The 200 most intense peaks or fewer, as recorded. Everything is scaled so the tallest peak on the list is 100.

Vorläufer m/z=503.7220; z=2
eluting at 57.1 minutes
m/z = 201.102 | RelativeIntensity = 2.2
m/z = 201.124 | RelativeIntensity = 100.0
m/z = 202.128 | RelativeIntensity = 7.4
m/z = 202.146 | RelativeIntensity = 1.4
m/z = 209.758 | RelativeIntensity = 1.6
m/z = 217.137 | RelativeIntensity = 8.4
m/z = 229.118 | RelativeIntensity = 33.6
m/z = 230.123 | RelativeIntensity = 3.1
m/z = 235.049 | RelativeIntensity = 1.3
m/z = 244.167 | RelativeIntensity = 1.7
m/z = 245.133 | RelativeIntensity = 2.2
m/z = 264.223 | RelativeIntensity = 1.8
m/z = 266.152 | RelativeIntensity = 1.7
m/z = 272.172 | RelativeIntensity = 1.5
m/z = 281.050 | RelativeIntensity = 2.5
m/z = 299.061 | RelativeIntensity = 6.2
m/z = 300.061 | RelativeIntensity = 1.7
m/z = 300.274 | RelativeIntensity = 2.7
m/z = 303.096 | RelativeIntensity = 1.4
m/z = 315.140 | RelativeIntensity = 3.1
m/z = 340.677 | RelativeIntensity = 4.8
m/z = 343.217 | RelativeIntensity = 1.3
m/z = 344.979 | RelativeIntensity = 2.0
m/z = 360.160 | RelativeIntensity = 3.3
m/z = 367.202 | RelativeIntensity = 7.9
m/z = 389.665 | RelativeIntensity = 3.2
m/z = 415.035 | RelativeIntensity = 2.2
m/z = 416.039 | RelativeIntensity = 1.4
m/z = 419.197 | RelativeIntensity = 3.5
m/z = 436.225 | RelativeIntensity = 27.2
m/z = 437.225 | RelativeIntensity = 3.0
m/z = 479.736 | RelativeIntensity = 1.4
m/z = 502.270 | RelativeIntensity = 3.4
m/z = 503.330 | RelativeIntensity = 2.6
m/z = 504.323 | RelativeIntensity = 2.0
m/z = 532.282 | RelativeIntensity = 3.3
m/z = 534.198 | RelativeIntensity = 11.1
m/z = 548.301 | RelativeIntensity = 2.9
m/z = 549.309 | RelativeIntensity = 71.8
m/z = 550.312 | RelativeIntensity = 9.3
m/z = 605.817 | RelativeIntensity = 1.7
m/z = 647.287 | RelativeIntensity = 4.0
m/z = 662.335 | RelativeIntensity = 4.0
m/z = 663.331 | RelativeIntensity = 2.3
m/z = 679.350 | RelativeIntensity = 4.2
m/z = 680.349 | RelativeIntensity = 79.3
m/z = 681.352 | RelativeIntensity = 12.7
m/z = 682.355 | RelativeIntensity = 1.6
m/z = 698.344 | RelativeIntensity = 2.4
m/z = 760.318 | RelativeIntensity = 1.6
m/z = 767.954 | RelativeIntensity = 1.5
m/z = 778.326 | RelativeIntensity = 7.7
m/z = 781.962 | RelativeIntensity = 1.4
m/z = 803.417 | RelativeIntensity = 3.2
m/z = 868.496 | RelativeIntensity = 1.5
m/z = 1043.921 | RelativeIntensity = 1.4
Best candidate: DLMLS[+79.9663]GER[+6.0201] [very strong]
Modifications: phosphorylation on S5 and a heavy SILAC label on R8 | Molecular formula: C31[13C]6H66N11O17PS | Theoretical neutral mass: 1005.4298 Da | Explained intensity: 84% | Cleavages seen: 4 of 7 | Species: Homo sapiens | Order taken from the database: D1-L2, G6-R8
Fragment assignments: 201.124 -> a2, 680.349 -> y6-H3PO4, 549.309 -> y5-H3PO4, 229.118 -> b2, 436.225 -> y4-H3PO4, 681.352 -> y6-H3PO4 13C, 534.198 -> y4, 550.312 -> y5-H3PO4 13C, 217.137 -> internal LM-CO, 367.202 -> y3, 778.326 -> y6, 202.128 -> a2 13C, 340.677 -> y6-H3PO4(2+), 647.287 -> y5, 360.160 -> b3, 389.665 -> y6(2+), 230.123 -> b2 13C, 315.140 -> y5-H2O(2+), 437.225 -> y4-H3PO4 13C, 245.133 -> internal LM, 760.318 -> y6-H2O, 682.355 -> y6-H3PO4 13C2

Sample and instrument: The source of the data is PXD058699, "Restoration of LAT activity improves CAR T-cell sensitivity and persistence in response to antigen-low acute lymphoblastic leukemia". The sample was prepared from Homo sapiens. Conditions of this sample: strain: Jurkat (CD22BBz CAR clone) co-incubated with NALM6; material: cells; time: 15 min co-incubation; extract: phosphopeptides (TiO2 and Fe-NTA enrichment); fraction: high pH fraction 5. The protein sample was treated with trypsin for digestion. Instrument used: Q Exactive HF-X. Fragmentation used: HCD.